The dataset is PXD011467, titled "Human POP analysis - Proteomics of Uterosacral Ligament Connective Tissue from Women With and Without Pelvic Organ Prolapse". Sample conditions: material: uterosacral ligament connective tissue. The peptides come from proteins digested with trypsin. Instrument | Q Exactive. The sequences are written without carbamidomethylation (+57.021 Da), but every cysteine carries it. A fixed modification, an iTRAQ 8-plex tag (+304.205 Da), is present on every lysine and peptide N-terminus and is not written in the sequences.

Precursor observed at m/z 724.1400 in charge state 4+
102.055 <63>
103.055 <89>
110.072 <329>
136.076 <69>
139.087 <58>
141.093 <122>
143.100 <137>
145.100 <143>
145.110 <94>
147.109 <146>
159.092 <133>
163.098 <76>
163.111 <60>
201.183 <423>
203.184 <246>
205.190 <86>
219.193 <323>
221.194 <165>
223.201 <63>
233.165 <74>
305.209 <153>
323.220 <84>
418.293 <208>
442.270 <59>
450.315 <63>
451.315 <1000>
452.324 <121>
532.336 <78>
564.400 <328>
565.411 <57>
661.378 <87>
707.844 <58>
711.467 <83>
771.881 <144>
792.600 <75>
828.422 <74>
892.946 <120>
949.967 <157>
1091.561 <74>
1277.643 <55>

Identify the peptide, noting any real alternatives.
INESTQNWHQLENIGNFIK 99%

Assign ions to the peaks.
451.32 y1
564.40 y2
711.47 y3
418.29 b1
532.34 b2
661.38 b3
1091.56 b7
1277.64 b8
707.84 b9++
771.88 b10++
828.42 b11++
892.95 b12++
949.97 b13++
102.06 immonium E
110.07 immonium H
159.09 immonium W
305.21 whole tag

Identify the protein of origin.
Calponin-1 (CNN1, P51911), residues 75 to 93.